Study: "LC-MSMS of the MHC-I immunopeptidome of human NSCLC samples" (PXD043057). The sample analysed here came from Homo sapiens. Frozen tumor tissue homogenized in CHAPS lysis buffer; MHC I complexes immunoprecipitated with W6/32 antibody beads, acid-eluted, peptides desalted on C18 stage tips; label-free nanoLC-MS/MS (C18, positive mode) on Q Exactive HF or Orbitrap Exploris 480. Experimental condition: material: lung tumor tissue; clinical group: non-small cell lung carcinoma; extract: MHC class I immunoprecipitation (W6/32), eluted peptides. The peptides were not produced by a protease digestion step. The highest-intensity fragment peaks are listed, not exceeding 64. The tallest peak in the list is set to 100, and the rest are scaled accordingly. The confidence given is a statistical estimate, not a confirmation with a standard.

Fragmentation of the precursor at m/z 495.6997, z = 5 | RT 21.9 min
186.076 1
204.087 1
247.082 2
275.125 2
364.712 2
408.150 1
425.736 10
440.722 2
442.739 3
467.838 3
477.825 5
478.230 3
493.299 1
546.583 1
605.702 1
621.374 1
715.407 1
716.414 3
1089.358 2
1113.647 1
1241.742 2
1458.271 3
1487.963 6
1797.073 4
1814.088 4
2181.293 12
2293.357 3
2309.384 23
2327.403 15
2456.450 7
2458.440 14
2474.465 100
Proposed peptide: TARRKDAKSVKIKKNKDNVKF 90%
Precursor mass error: +0.6 ppm | Bond coverage: 5 of 20 | Protein match: Large ribosomal subunit protein eL38 (RPL38, P63173) | Organism: Homo sapiens | Residues the ladder does not order: T1-D6, A7-V10, I12-V19
Interpreted peaks:
m/z 364.712: b6(2+)
m/z 621.374: b11(2+)
m/z 1113.647: b10
m/z 1241.742: b11
m/z 2181.293: b19
m/z 2309.384: b20
m/z 2474.465: p